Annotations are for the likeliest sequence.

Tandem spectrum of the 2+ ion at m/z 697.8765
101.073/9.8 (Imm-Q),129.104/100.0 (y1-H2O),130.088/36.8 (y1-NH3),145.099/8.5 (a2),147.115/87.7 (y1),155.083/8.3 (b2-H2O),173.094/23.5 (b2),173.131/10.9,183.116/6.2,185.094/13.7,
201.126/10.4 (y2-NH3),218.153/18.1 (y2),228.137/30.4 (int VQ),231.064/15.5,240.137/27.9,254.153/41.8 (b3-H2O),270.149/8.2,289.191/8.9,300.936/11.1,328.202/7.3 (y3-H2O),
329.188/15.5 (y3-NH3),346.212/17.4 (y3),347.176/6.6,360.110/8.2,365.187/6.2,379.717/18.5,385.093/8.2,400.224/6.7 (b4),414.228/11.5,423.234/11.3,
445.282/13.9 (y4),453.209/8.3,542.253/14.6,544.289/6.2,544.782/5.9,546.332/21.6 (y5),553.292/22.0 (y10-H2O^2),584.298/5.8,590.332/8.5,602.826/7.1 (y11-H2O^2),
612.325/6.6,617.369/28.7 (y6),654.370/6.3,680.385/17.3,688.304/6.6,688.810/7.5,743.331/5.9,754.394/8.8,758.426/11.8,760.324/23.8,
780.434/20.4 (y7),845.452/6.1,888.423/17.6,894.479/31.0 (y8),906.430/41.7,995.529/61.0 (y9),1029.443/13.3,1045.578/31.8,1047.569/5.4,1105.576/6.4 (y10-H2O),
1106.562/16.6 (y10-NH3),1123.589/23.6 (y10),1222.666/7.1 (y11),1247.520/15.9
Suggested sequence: ATVQTNYATVQAK (almost certain)
Modified residues: none
Formula: C60H99N17O21
Theoretical neutral mass: 1393.7201 Da
Precursor error: +13.1 ppm
Explained intensity: 60%
Bond coverage: 11 of 12
Order taken from the database: A1-T2

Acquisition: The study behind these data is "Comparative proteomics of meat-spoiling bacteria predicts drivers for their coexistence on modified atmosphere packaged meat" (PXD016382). The proteins underwent trypsin digestion. Acquisition details: instrument Q Exactive HF-X, fragmentation HCD.